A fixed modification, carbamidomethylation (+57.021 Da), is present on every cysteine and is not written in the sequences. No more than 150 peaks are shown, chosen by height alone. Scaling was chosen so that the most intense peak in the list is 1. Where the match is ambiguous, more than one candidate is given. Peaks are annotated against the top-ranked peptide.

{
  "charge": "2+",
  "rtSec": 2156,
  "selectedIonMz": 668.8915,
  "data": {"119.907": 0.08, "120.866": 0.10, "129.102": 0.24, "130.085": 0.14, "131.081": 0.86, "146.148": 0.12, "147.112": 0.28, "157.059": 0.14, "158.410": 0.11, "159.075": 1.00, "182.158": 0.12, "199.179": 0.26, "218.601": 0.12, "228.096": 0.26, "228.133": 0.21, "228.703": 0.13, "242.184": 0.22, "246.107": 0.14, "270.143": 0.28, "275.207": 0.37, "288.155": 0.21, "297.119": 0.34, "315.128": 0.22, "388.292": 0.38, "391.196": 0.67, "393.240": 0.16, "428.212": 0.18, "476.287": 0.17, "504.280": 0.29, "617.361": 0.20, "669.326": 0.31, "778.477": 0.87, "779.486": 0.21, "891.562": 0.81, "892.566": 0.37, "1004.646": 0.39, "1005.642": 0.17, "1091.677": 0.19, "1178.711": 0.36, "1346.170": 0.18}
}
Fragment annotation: 147.112 y1 +K, 275.207 y2 +K, 388.292 y3 +L, 778.477 y6 +NYL, 891.562 y7 +I, 1004.646 y8 +L, 1091.677 y9 +S, 1178.711 y10 +S, 159.075 b2 +SA, 246.107 b3 +S, 129.102 y1-H2O, 130.085 y1-NH3, 228.096 b3-H2O, 315.128 b4-H2O, 428.212 b5-H2O, 131.081 a2, 228.133 int(IN), 242.184 int(LK), 270.143 int(SSL-H2O), 288.155 int(SSL), 391.196 int(INY), 504.280 int(LINY), 779.486 y6 iso1, 892.566 y7 iso1, 1005.642 y8 iso1
Peptide matches:
1. SASSLINYLLKK | 0.99
Modified residues: none; Molecular formula: C61H105N15O18; Backbone bonds with an ion: 8 of 11; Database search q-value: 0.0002; Protein: Saccharopine dehydrogenase (NADP(+), L-lysine-forming) (Fjoh_1364, A5FK66); Location: 12-23; Taxon: Flavobacterium johnsoniae

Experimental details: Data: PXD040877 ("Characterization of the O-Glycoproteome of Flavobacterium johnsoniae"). organism=Flavobacterium johnsoniae UW101. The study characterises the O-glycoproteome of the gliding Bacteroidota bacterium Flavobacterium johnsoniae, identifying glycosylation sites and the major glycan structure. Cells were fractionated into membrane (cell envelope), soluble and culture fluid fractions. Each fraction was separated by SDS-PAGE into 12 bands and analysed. Sample details: strain: UW101; material: soluble fraction; extract: SDS-PAGE gel bands, trypsin digest. Proteolysis was carried out with trypsin. Instrument for these spectra: Orbitrap Fusion Lumos.